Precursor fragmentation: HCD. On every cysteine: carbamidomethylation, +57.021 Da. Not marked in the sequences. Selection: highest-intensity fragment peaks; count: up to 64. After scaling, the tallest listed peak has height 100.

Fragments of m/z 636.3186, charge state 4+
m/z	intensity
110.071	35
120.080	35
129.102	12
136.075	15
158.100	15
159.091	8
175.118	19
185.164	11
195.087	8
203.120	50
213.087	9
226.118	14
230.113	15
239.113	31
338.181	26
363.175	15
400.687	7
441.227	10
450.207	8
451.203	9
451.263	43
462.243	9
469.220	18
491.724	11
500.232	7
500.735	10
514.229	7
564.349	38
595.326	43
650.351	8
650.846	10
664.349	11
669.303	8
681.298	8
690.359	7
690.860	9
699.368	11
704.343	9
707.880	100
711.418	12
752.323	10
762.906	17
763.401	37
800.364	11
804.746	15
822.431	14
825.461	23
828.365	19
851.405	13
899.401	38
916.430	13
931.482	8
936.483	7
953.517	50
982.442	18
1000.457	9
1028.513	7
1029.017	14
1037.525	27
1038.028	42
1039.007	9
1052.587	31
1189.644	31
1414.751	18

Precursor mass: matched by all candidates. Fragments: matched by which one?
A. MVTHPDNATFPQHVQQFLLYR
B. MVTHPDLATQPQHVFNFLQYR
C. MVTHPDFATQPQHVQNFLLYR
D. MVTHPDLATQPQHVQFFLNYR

Result: C, MVTHPDFATQPQHVQNFLLYR. Totals of matched b and y ions: 10 for A, 7 for B, 23 for C and 6 for D.

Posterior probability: 0.99
Identified fragments:
* 110.071 = imm H
* 120.080 = imm F
* 136.075 = imm Y
* 175.118 = y1
* 203.120 = a2
* 213.087 = int. PD
* 226.118 = int. QP
* 230.113 = int. TQ
* 239.113 = int. TH
* 338.181 = y2
* 363.175 = int. PQH
* 441.227 = a4
* 450.207 = b8(2+)
* 451.263 = y3
* 462.243 = int. PQHV
* 469.220 = b4
* 491.724 = b9-H2O(2+)
* 500.735 = b9(2+)
* 564.349 = y4
* 595.326 = y9(2+)
* 650.846 = y10-NH3(2+)
* 681.298 = b6
* 699.368 = y11-NH3(2+)
* 704.343 = int. PQHVQN
* 707.880 = y11(2+)
* 711.418 = y5
* 763.401 = y12-NH3(2+)
* 822.431 = y13(2+)
* 825.461 = y6
* 828.365 = b7
* 899.401 = b8
* 916.430 = b16(2+)
* 931.482 = y15(2+)
* 936.483 = y7-NH3
* 953.517 = y7
* 982.442 = b9-H2O
* 1000.457 = b9
* 1028.513 = y17-H2O(2+)
* 1029.017 = y17-NH3(2+)
* 1037.525 = y17(2+)
* 1038.028 = y17(2+)+i
* 1052.587 = y8
* 1189.644 = y9
* 1414.751 = y11